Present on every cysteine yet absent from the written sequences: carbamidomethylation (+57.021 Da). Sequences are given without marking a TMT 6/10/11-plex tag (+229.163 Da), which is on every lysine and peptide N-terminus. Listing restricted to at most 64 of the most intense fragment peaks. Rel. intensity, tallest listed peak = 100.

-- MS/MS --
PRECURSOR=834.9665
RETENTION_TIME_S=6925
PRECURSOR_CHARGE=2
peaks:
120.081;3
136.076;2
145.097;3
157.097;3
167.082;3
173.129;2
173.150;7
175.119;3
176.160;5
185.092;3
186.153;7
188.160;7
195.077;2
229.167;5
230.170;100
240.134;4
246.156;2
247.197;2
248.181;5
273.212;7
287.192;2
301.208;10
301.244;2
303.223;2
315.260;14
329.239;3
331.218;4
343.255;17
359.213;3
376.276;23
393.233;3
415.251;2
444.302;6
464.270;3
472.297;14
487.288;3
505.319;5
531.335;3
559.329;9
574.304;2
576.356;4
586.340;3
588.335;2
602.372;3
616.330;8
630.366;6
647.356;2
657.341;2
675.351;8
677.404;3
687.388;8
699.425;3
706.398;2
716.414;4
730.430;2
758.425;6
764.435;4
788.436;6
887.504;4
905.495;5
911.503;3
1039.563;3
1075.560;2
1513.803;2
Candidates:
1. LESAGAFSTAEK	firm
Modifications: only the fixed ones
Chemical formula: C68[13C]8H123N15[15N]2O24
Calculated monoisotopic mass: 1667.9136 Da
Precursor mass error: +2.9 ppm
Explained intensity: 61%
Bond coverage: 11 of 11
Matched peaks:
- 120.08: Imm-F
- 230.17: cleaved tag
- 315.26: a1
- 343.26: b1
- 376.28: y1
- 444.30: a2
- 472.30: b2
- 505.32: y2
- 531.34: a3
- 559.33: b3
- 576.36: y3
- 602.37: a4
- 630.37: b4
- 677.40: y4
- 687.39: b5
- 730.43: a6
- 758.43: b6
- 764.44: y5
- 905.50: b7
- 911.50: y6
- 1039.56: y8
- 1075.56: b9-H2O

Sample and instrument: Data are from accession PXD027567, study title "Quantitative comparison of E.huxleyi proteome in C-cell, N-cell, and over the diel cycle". The origin of the sample is Emiliania huxleyi. Proteins were digested with trypsin. Recorded with HCD fragmentation (instrument: Q Exactive HF).